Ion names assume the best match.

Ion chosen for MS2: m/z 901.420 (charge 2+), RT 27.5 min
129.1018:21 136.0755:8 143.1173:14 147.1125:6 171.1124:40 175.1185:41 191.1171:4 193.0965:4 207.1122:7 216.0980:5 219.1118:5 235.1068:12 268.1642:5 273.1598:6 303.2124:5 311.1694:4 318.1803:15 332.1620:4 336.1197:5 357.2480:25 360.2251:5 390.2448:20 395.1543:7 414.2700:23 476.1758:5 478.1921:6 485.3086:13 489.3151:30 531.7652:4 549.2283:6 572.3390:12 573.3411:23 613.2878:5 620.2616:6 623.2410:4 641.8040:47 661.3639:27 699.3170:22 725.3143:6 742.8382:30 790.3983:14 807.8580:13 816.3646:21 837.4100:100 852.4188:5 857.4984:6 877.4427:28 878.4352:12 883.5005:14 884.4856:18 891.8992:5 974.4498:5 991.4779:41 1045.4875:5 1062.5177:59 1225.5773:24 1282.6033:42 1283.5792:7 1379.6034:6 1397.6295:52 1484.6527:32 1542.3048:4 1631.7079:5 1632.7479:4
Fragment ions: y1 +R (175.1185) | y2 +K (303.2124) | y3 +S (390.2448) | y4 +V (489.3151) | y6 +GD (661.3639) | y7 +E (790.3983) | y8 +S (877.4427) | y9 +N (991.4779) | y10 +A (1062.5177) | y10 2+ (531.7652) | y11 +Y (1225.5773) | y11 2+ (613.2878) | y12 +G (1282.6033) | y12 2+ (641.8040) | y13 +N[Deamidated] (1397.6295) | y13 2+ (699.3170) | y14 +S (1484.6527) | y14 2+ (742.8382) | y15 +F (1631.7079) | y15 2+ (816.3646) | b2 +VA (171.1124) | b3 +F (318.1803) | y9-NH3 (974.4498) | y10-NH3 (1045.4875) | y13-H2O (1379.6034) | y15-NH3 2+ (807.8580) | a2 (143.1173) | internal-AF-CO (191.1171) | internal-FS-CO (207.1122) | internal-AF (219.1118) | internal-FS (235.1068) | internal-N[Deamidated]GY (336.1197) | Y immonium (136.0755)
Call: VAFSN[Deamidated]GYANSEGDVSKR
Match confidence: 99%
Modifications: deamidation on N5; Formula: C76H116N22O29; Calculated mass: 1800.8279 Da; Share of listed intensity explained: 65%; Bond coverage: 14 of 16; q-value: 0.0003; From protein: Glutathione transferase (PTTT1_LOCUS31207, A0A8J9SZB9); Protein positions: 136-152; Precursor neutral mass: 1800.825 Da; Order taken from the database: V1-A2, G12-D13

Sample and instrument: Origin (species): Phaeodactylum tricornutum. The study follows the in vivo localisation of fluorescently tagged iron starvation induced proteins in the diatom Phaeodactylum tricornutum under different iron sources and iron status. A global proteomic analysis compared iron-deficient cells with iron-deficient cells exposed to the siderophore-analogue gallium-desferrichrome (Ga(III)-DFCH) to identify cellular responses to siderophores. Digestion protease: trypsin. Data acquired on Q Exactive Plus.